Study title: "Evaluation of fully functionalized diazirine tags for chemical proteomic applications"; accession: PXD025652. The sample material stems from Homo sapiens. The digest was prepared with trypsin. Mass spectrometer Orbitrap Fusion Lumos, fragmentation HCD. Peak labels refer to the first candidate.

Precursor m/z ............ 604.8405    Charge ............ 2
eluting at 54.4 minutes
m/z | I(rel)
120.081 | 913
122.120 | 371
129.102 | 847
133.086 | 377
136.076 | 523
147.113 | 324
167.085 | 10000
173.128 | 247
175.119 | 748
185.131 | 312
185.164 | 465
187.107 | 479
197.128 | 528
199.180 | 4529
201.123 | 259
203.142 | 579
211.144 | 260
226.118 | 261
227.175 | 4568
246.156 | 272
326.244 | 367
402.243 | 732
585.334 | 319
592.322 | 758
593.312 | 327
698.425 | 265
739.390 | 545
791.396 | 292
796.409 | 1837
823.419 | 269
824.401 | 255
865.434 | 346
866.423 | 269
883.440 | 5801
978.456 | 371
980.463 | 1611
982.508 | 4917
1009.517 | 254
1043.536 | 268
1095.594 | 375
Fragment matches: 175.119 y1 +R; 246.156 y2 +A; 402.243 y4 +GV; 592.322 y5 +W[Trp->Kynurenin]; 739.390 y6 +F; 796.409 y7 +G; 883.440 y8 +S; 982.508 y9 +V; 1095.594 y10 +L; 227.175 b2 +LL; 326.244 b3 +V; 865.434 y8-H2O; 866.423 y8-NH3; 199.180 a2; 187.107 int. VS; 120.081 immonium F
Suggested sequence: LLVSGFW[Trp->Kynurenin]GVAR [90%]
Chemical formula: C57H89N15O14
Calculated monoisotopic mass: 1207.6713 Da
Precursor mass error: -4.0 ppm
Matched intensity: 58%
Backbone bonds with an ion: 9 of 10
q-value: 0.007
Measured neutral mass: 1207.666 Da